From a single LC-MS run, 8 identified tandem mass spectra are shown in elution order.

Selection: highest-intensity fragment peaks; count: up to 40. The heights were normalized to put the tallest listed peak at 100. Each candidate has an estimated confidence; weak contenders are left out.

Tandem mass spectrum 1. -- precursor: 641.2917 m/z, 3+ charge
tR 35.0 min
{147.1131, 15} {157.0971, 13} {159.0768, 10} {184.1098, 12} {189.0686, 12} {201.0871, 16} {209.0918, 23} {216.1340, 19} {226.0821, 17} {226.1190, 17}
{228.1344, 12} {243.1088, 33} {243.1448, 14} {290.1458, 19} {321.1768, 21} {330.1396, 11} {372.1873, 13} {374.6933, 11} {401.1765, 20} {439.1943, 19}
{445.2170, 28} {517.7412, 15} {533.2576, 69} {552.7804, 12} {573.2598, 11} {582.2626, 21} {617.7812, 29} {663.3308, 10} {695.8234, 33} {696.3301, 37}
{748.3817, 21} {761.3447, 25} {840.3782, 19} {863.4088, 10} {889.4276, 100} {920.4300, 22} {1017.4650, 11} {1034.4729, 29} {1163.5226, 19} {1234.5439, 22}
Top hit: ASNQMGVAENGDSKPDSSK - 99%
Fragment assignments: y1+ 147.1131, y3+ 321.1768, y5+ 533.2576, y7+ 748.3817, y7++ 374.6933, y8+ 863.4088, y9+ 920.4300, y10+ 1034.4729, y10++ 517.7412, y11+ 1163.5226, y11++ 582.2626, y12+ 1234.5439, y12++ 617.7812, y14++ 695.8234, y15++ 761.3447, b2+ 159.0768, b4+ 401.1765, y2-H2O+ 216.1340, y11-H2O++ 573.2598, internal GV 157.0971, internal MG 189.0686, internal AE 201.0871, internal GVA 228.1344, internal NQ 243.1088, internal SNQ 330.1396, y14++ 13C 696.3301

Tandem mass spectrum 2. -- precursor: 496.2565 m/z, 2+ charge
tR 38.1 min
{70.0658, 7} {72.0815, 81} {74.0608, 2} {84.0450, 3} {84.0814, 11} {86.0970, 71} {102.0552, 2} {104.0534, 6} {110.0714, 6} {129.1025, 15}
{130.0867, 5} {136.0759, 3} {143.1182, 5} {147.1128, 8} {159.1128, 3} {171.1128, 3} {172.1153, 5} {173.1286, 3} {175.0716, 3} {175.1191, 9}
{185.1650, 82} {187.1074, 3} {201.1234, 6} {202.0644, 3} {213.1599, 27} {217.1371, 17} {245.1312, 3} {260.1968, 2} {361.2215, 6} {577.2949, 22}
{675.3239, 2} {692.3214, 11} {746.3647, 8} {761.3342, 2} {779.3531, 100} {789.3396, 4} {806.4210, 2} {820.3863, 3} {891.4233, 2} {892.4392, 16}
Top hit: VLSDSESVR - 99%
Fragment assignments: y1+ 175.1191, y3+ 361.2215, y5+ 577.2949, y6+ 692.3214, y7+ 779.3531, y8+ 892.4392, b2+ 213.1599, a2+ 185.1650, internal SV-CO 159.1128, internal LS-CO 173.1286, internal SV 187.1074, internal LS 201.1234, immonium V 72.0815, immonium E-H2O 84.0450, immonium L/I 86.0970, immonium E 102.0552

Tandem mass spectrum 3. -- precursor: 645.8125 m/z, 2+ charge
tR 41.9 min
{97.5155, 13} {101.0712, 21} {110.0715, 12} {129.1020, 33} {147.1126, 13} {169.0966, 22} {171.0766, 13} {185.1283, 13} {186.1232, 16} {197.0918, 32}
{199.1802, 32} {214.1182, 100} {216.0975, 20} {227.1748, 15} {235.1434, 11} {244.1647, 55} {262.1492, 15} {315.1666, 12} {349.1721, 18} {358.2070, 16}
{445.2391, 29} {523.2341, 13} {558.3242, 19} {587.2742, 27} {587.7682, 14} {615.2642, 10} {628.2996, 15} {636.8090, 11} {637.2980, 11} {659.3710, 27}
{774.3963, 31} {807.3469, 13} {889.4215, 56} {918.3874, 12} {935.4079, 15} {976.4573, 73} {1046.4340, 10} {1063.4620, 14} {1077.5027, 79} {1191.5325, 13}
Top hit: VNTSDDTLSNPK - 99%
Fragment assignments: y1+ 147.1126, y2+ 244.1647, y3+ 358.2070, y4+ 445.2391, y5+ 558.3242, y6+ 659.3710, y7+ 774.3963, y8+ 889.4215, y9+ 976.4573, y10+ 1077.5027, b2+ 214.1182, b3+ 315.1666, y1-H2O+ 129.1020, y11-H2O++ 587.2742, y11-NH3++ 587.7682, b2-NH3+ 197.0918, a2+ 186.1232, p-H2O++ 636.8090, p-NH3++ 637.2980, internal NT 216.0975

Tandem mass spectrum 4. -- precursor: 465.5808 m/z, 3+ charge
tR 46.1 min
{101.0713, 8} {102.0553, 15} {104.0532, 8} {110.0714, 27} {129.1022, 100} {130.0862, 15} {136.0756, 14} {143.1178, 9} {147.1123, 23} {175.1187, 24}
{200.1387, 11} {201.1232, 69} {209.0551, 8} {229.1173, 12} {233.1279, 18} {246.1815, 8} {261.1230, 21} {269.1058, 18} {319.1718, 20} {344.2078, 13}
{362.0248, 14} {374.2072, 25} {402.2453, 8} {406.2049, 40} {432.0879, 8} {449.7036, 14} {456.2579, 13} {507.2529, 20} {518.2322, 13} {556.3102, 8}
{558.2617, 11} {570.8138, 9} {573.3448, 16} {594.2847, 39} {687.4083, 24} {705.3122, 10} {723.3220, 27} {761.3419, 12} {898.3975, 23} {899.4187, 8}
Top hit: AKPYLVESTSGSR - 98%
Fragment assignments: y1+ 175.1187, y3+ 319.1718, y4+ 406.2049, y5+ 507.2529, y6+ 594.2847, y7+ 723.3220, b2+ 200.1387, b5+ 573.3448, y7-H2O+ 705.3122, b5-NH3+ 556.3102, internal PYL 374.2072, immonium E 102.0553, immonium Y 136.0756

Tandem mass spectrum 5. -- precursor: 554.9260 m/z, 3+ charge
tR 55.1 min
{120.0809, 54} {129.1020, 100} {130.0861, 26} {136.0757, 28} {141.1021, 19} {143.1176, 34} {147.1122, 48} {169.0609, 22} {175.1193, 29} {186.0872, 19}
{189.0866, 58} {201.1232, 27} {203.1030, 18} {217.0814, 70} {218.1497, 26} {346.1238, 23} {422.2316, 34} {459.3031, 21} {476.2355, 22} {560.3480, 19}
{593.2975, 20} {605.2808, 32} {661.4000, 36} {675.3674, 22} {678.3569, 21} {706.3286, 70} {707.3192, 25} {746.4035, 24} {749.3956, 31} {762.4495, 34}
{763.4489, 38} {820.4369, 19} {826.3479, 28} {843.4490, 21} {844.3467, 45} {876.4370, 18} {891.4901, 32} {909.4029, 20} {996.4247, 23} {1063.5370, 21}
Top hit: FGAHSEGTGLTEEEAK - 90%
Fragment assignments: y1+ 147.1122, y2+ 218.1497, y4+ 476.2355, y5+ 605.2808, y6+ 706.3286, y8+ 876.4370, b9+ 844.3467, y1-H2O+ 129.1020, y1-NH3+ 130.0861, y2-NH3+ 201.1232, b9-H2O+ 826.3479, immonium F 120.0809

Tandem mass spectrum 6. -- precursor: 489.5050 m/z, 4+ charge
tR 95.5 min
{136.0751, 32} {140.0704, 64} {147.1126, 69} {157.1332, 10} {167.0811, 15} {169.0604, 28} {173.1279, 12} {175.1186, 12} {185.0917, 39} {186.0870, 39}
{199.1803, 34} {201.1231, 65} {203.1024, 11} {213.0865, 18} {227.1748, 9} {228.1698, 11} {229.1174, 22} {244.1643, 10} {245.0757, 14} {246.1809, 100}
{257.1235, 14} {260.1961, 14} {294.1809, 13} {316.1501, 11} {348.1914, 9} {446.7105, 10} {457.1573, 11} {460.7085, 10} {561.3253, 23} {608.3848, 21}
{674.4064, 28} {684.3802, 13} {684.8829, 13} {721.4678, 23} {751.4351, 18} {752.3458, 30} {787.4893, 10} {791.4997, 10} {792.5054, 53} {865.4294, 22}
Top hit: ETEDIAKEDHLLSIDVK - 90%
Fragment assignments: y1+ 147.1126, y2+ 246.1809, y5+ 561.3253, y6+ 674.4064, y7+ 787.4893, y12++ 684.3802, y2-H2O+ 228.1698, b2-H2O+ 213.0865, b4-H2O+ 457.1573, a2+ 203.1024, internal SID 316.1501, y12++ 13C 684.8829

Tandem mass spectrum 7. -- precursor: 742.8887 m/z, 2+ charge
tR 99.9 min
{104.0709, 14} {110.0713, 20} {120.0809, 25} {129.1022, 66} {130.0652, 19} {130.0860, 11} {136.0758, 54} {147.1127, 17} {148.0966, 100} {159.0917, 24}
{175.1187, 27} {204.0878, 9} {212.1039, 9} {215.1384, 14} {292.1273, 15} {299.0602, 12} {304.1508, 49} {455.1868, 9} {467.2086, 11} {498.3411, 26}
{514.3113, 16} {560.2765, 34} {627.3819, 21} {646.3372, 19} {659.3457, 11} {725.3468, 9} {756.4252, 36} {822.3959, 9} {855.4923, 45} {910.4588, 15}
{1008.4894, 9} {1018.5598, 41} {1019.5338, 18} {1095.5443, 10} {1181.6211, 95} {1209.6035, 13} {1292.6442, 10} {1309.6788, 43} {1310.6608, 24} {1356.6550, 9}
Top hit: KFDALTVETFGTR - 90%
Fragment assignments: y1+ 175.1187, y8+ 910.4588, y12+ 1356.6550, b11+ 1209.6035, b12+ 1310.6608, b6-NH3+ 659.3457, b12-H2O+ 1292.6442, a11+ 1181.6211, immonium F 120.0809

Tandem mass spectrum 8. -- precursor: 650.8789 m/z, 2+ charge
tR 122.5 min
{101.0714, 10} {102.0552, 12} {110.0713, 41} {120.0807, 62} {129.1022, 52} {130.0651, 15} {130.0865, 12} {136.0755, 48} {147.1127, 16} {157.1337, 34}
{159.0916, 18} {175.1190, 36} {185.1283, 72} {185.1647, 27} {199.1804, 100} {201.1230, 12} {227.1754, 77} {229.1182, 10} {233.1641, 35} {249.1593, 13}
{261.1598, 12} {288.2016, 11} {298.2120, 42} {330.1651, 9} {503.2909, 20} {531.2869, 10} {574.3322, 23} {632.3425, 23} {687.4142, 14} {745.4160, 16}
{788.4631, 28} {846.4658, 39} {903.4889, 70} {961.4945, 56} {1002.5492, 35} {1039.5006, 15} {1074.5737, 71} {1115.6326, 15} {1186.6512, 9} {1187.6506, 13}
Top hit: ILLDTLTENLR - 99%
Fragment assignments: y1+ 175.1190, y2+ 288.2016, y4+ 531.2869, y5+ 632.3425, y6+ 745.4160, y7+ 846.4658, y8+ 961.4945, y9+ 1074.5737, y10+ 1187.6506, b2+ 227.1754, a2+ 199.1804, internal LDT 330.1651, immonium E 102.0552

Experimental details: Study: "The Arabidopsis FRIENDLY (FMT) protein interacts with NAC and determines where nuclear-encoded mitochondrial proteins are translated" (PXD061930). The sample analysed here came from Arabidopsis thaliana. The study asks which proteins are near the Arabidopsis FRIENDLY (FMT) protein during translation, using TurboID proximity labelling. Seedlings expressing Turbo-FMT or the Turbo-YFP control were labelled with biotin, with or without prior cycloheximide to block translation. Biotinylated proteins were purified and identified by LC-MS/MS. Conditions of this sample: material: seedlings; time: 8 days growth, 6 h biotin labelling; medium: liquid medium; extract: streptavidin-purified biotinylated proteins, on-bead trypsin digest. Peptides were produced with trypsin as the protease. The instrument in this experiment was Q Exactive Plus.